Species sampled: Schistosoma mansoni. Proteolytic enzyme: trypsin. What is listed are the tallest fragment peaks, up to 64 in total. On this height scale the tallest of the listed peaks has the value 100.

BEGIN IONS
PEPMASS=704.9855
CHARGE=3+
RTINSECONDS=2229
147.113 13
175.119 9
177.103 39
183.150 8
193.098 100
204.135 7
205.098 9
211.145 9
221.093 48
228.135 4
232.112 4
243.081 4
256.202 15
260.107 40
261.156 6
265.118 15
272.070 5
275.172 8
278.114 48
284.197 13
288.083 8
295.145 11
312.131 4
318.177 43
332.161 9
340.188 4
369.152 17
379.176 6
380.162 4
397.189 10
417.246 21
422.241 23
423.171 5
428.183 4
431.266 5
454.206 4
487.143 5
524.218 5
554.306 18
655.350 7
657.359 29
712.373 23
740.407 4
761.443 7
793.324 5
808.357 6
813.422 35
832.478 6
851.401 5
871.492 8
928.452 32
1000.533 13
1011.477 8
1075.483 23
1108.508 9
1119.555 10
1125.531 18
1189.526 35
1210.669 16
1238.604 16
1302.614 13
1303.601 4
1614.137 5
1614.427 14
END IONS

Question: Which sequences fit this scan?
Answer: {"GYGFGGGSGALNM[+15.9949]DTGTHVGNK": "99%"}

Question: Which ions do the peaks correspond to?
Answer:
- y1, 147.113
- y2, 261.156
- y3, 318.177
- y4, 417.246
- y5, 554.306
- y6, 655.350
- y7, 712.373
- y8, 813.422
- y9, 928.452
- y10, 1075.483
- y11, 1189.526
- y12, 1302.614
- b2, 221.093
- b3, 278.114
- y11-CH4SO, 1125.531
- b3-H2O, 260.107
- b10-H2O, 793.324
- a2, 193.098
- int GF-CO, 177.103
- int GF, 205.098
- int LN, 228.135
Likely co-fragmented peptide: AKPLETLPIDQGK [z=2] - y2 204.135, y6 657.359, y8 871.492, y9 1000.533, y11 1210.669